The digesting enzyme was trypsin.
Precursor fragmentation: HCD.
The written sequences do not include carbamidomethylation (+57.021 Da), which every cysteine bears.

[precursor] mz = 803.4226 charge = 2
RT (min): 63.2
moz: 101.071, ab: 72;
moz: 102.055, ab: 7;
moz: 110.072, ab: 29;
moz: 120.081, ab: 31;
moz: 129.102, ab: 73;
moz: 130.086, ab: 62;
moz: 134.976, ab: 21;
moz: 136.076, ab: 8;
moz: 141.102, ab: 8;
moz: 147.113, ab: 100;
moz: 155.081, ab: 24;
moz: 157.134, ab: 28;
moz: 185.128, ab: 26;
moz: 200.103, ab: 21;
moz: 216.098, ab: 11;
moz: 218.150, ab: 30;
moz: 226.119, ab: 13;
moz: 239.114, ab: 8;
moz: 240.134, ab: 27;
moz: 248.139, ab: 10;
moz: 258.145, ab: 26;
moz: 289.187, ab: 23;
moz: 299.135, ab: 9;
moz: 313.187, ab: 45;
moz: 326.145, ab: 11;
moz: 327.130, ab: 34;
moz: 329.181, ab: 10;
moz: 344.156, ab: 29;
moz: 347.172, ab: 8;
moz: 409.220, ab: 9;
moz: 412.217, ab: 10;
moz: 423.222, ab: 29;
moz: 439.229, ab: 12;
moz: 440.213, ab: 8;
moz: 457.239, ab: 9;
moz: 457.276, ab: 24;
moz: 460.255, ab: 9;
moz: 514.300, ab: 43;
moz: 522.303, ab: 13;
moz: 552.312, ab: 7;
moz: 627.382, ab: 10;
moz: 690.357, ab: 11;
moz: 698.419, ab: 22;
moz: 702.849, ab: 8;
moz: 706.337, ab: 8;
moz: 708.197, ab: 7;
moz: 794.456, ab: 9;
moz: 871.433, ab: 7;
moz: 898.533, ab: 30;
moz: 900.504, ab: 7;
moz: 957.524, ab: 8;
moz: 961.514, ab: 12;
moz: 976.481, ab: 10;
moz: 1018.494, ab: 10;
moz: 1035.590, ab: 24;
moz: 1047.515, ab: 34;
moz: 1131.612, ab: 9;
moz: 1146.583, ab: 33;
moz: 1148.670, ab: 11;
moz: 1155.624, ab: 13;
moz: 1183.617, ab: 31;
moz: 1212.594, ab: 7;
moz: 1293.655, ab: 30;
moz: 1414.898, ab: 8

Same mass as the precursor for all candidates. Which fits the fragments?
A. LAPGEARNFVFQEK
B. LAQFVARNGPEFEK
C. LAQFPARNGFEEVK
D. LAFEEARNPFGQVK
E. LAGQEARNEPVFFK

(B)
How many b and y ions does each candidate match? 2 for A, 13 for B, 6 for C, 3 for D and 2 for E.

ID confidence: confident, 99%
Annotated peaks: 147.113 [y1], 423.222 [y3], 706.337 [y6], 976.481 [y8], 1047.515 [y9], 1146.583 [y10], 1293.655 [y11], 185.128 [b2], 313.187 [b3], 460.255 [b4], 900.504 [b8], 957.524 [b9], 1183.617 [b11], 129.102 [y1-H2O], 130.086 [y1-NH3], 258.145 [y2-H2O], 702.849 [y12-NH3++], 157.134 [a2], 1155.624 [a11], 347.172 [internal AQF], 101.071 [imm Q], 102.055 [imm E], 120.081 [imm F]
Probable co-eluting peptide: QSGAIIHTVALGPAAAK, charge 2, m/z 802.96; its peaks: 216.098 [b2], 218.150 [y2], 289.187 [y3], 344.156 [b4], 457.239 [b5], 457.276 [y5], 514.300 [y6], 627.382 [y7], 698.419 [y8], 898.533 [y10], 1035.590 [y11], 1148.670 [y12]